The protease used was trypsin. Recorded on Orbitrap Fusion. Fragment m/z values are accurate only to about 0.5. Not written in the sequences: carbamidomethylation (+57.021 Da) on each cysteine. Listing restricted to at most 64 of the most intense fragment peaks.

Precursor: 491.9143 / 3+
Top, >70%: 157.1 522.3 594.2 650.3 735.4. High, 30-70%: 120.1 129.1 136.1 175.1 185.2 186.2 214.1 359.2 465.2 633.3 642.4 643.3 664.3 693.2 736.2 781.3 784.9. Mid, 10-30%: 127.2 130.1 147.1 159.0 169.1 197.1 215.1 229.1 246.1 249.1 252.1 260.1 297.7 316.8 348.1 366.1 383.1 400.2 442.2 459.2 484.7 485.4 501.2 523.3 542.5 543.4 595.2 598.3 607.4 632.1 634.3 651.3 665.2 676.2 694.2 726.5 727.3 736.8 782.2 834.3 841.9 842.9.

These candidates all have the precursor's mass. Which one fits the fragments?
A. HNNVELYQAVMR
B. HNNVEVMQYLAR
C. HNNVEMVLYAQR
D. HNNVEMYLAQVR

Answer: B
b and y ions matched: 7 for A, 12 for B, 7 for C and 8 for D.

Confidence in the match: 99%
Marked peaks: 175.1 -> y1 | 246.1 -> y2 | 359.2 -> y3 | 522.3 -> y4 | 650.3 -> y5 | 781.3 -> y6 | 252.1 -> b2 | 366.1 -> b3 | 465.2 -> b4 | 594.2 -> b5 | 297.7 -> b5 2+ | 693.2 -> b6 | 157.1 -> y1-H2O | 229.1 -> y2-NH3 | 348.1 -> b3-H2O | 136.1 -> Y immonium | 523.3 -> y4 isotope | 595.2 -> b5 isotope | 651.3 -> y5 isotope | 694.2 -> b6 isotope | 782.2 -> y6 isotope